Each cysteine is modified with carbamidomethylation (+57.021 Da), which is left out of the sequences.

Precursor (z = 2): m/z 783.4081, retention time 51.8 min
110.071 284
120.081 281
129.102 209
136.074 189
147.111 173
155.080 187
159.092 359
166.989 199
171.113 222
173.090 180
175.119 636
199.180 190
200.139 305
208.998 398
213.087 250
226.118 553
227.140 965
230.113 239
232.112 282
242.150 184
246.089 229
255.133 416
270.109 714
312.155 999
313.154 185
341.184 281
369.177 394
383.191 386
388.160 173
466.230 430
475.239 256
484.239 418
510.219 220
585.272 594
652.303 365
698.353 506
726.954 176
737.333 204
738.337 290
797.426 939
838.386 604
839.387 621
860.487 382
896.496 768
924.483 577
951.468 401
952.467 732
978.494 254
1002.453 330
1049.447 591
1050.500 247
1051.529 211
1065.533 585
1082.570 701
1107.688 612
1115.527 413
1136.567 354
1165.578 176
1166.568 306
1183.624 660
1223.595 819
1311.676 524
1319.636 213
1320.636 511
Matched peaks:
ion	m/z
y1+	175.119
y5+	585.272
y6+	698.353
y7+	797.426
y8+	896.496
y9+	1082.570
y10+	1183.624
y12+	1311.676
b2+	255.133
b3+	312.155
b4+	383.191
b5+	484.239
b5-H2O+	466.230
b6-H2O+	652.303
a2+	227.140
internal AT-H2O	155.080
internal LG	171.113
internal AT	173.090
internal GAT	230.113
internal LGA	242.150
immonium H	110.071
immonium W	159.092
Candidate: (+26)-DLGATWVVLGHSER
Match confidence: 90%
PTMs: an acetaldehyde adduct on the N-terminus
Share of listed intensity explained: 42%
Protein: Triosephosphate isomerase (TPI1, Q5E956)
Protein's organism: Bos taurus
Precursor neutral mass: 1564.802 Da

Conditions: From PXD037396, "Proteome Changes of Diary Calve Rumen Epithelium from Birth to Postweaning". Source organism: Bos taurus. The sample: strain: Holstein; material: rumen epithelium. Proteins were digested with trypsin. Fragmentation was carried out by HCD, with Q Exactive HF as the instrument.